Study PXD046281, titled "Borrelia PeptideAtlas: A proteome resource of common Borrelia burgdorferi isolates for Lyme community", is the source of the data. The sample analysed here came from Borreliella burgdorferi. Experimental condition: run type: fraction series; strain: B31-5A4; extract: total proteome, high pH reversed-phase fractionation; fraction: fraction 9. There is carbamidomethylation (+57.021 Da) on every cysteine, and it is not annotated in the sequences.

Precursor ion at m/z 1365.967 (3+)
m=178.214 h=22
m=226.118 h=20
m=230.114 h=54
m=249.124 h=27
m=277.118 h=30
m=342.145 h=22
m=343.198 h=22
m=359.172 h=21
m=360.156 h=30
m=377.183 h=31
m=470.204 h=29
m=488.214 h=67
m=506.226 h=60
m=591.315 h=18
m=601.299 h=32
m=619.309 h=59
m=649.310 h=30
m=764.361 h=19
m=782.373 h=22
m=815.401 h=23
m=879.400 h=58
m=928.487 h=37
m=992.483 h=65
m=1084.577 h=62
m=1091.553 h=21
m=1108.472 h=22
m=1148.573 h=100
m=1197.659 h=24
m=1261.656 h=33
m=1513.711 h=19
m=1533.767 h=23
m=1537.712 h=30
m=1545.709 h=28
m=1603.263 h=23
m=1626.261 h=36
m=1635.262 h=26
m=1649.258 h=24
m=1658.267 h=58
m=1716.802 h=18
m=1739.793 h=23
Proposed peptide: no peptide assigned